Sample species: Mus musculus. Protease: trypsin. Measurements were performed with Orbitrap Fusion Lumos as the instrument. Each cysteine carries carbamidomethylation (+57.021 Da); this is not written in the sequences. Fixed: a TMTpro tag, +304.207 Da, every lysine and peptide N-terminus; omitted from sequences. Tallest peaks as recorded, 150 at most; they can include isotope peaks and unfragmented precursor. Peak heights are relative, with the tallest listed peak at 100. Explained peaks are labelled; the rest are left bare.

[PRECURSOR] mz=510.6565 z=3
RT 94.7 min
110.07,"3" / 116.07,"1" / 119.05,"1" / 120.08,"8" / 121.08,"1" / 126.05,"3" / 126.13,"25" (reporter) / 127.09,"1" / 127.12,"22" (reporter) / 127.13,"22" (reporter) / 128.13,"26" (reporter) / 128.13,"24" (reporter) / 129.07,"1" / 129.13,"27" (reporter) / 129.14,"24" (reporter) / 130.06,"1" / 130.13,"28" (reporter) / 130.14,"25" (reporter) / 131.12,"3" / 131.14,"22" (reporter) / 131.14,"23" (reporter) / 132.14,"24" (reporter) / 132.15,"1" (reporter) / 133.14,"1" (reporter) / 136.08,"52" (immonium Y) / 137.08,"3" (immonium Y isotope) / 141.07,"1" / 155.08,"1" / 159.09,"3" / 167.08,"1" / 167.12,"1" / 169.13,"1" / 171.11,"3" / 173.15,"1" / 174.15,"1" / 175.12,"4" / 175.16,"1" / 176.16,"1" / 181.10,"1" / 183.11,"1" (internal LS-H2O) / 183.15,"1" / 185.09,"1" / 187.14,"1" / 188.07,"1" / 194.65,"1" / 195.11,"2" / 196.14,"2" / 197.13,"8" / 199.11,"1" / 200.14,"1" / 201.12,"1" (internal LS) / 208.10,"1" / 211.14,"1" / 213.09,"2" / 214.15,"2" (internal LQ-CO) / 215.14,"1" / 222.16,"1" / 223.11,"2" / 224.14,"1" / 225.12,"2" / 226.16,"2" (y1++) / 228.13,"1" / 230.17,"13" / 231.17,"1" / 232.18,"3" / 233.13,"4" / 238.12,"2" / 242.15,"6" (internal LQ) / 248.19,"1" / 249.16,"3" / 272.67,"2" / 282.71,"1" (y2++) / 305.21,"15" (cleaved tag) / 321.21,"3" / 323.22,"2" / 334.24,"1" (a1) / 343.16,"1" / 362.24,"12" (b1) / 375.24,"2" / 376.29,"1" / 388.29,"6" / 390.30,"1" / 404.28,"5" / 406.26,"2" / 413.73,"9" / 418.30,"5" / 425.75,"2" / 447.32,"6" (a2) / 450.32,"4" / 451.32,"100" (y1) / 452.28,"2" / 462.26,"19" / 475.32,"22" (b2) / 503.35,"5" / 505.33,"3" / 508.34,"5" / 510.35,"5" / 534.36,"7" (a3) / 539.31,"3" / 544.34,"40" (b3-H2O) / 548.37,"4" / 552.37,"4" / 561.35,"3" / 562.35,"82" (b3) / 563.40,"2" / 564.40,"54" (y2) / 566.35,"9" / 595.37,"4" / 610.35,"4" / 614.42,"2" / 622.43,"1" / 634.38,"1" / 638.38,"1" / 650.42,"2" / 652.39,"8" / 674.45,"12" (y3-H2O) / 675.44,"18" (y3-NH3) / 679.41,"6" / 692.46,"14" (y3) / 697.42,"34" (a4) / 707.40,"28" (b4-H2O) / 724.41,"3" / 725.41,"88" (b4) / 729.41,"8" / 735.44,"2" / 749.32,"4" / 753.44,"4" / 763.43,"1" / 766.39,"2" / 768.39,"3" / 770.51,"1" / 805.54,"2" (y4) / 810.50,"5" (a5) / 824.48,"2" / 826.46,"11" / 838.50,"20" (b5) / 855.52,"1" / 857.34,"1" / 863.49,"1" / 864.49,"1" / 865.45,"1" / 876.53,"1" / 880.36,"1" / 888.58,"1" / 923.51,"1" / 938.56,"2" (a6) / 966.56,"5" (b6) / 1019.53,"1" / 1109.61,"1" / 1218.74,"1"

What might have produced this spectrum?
{"GLSYLQLK": "firm, 99%"}

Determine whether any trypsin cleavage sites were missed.
Zero missed sites.